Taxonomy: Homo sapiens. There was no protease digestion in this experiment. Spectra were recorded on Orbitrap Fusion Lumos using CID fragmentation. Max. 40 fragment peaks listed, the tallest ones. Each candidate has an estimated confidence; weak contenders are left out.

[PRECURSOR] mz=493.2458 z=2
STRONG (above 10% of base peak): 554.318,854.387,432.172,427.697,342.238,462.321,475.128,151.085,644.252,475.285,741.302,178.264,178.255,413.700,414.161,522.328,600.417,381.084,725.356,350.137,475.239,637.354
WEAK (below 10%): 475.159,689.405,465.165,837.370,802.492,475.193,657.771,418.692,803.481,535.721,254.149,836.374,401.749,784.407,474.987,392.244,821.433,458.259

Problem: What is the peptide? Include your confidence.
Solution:
1. NSTEPDPLL (confidence 95%)

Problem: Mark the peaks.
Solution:
342.238 → y(3)
414.161 → b(4)-H2O
432.172 → b(4)
554.318 → y(5)
644.252 → b(6)
741.302 → b(7)
784.407 → y(7)
836.374 → b(8)-H2O
854.387 → b(8)

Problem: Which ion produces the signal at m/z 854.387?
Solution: The peak at m/z 854.387 is assigned to b(8), which represents the first 8 residues (NSTEPDPL), charge 1+.